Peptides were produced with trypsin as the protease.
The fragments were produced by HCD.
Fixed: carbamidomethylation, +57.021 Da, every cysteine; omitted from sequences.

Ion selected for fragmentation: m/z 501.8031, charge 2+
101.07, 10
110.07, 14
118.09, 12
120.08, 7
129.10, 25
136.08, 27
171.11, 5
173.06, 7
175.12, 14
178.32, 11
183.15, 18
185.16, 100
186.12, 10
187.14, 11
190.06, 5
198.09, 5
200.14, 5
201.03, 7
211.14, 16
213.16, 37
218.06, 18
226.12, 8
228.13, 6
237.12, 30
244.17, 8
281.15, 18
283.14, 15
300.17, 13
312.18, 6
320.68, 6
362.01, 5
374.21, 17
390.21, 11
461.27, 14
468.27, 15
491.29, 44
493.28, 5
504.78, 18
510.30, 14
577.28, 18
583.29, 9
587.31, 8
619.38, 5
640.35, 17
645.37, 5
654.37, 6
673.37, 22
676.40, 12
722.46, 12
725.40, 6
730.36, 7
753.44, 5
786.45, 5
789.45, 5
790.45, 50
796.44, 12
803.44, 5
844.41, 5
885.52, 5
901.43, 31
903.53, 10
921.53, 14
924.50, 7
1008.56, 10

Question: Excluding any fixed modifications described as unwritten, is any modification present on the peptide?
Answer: None to report.

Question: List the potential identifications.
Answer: VLNGKPLYV
Conf.: 99%
Lower-ranked matches: none found

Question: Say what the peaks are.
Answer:
| m/z | ion |
|---|---|
| 118.09 | y1 +V |
| 281.15 | y2 +Y |
| 491.29 | y4 +PL |
| 619.38 | y5 +K |
| 676.40 | y6 +G |
| 790.45 | y7 +N |
| 903.53 | y8 +L |
| 213.16 | b2 +VL |
| 722.46 | b7 |
| 885.52 | b8 +Y |
| 185.16 | a2 |
| 300.17 | internal NGK |
| 374.21 | internal PLY |
| 136.08 | Y immonium |

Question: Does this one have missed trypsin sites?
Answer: Missed cleavages: none.